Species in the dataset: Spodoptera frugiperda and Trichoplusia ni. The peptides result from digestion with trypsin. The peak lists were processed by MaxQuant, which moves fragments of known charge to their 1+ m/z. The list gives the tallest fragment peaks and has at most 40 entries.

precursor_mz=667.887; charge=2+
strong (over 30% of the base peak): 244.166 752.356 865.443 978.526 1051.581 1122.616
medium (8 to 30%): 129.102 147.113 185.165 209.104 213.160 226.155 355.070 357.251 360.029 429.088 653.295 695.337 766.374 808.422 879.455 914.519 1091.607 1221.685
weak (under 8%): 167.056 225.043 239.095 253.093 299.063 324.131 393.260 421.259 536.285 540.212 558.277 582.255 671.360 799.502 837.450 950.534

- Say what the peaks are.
  147.11 [y1 +K]; 244.17 [y2 +P]; 357.25 [y3 +L]; 914.52 [y8]; 1051.58 [y9 +H]; 1122.62 [y10 +A]; 1221.69 [y11 +V]; 213.16 [b2 +IV]; 421.26 [b4 +AH]; 536.29 [b5 +D]; 752.36 [b7 +SE]; 865.44 [b8 +I]; 978.53 [b9 +L]; 1091.61 [b10 +L]; 129.10 [y1-18]; 226.16 [y2-18]; 185.17 [a2]; 393.26 [a4]; 837.45 [a8]; 950.53 [a9]; 209.10 [AH internal]; 253.09 [HD internal]; 324.13 [AHD internal]

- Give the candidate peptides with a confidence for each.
  IVAHDSEILLPK
Match probability: 99%

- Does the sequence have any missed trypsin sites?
  No, none.

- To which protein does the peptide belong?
  Uncharacterized protein LOC113508006 isoform X1 (LOC113508006, A0A7E5X249, Trichoplusia ni), residues 8 to 19.

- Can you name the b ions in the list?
  b2, b4, b5, b7, b8, b9 and b10.